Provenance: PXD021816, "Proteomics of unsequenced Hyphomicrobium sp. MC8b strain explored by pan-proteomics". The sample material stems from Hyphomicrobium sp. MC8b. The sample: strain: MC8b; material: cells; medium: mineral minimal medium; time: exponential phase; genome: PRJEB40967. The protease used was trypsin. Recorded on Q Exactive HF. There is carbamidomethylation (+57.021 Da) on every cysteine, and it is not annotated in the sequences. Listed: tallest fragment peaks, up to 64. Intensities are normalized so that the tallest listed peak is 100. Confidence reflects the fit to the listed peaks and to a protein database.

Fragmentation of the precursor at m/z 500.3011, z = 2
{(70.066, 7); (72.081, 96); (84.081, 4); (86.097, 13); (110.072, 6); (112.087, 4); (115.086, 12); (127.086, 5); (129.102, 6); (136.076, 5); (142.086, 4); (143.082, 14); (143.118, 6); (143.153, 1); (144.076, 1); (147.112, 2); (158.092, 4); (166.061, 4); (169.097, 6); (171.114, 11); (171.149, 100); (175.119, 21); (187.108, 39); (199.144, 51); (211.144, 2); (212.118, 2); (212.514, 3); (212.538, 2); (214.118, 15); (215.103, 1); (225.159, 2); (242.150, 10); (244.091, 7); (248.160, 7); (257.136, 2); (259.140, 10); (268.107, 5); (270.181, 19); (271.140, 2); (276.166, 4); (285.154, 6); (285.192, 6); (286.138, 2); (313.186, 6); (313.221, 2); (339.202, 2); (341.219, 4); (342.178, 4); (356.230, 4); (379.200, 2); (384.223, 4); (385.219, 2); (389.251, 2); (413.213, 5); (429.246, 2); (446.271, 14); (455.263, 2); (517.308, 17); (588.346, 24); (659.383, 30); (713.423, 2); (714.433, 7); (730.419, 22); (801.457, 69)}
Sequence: VVAAAAAGITR (confidence 99%)
Modifications: none
Formula: C43H78N14O13
Calculated mass: 998.5873 Da
Error: +0.4 ppm
Explained intensity: 79%
Bond coverage: 9 of 10
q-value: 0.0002
Measured neutral mass: 998.588 Da
Order taken from the database: none
Identified fragments:
imm(V) 72.081
imm(L/I) 86.097
imm(R-NH3) 112.087
internal AA-CO 115.086
internal AA 143.082
internal VA-CO 143.118
y1-NH3+ 158.092
internal VA 171.114
a2+ 171.149
y1+ 175.119
b2+ 199.144
internal AAA 214.118
internal VAA 242.150
y2-NH3+ 259.140
b3+ 270.181
internal AAAG 271.140
y2+ 276.166
internal AAAA 285.154
internal VAAA 313.186
a4+ 313.221
b4+ 341.219
y3+ 389.251
y4-NH3+ 429.246
y4+ 446.271
y5+ 517.308
y6+ 588.346
y7+ 659.383
y8+ 730.419
y9+ 801.457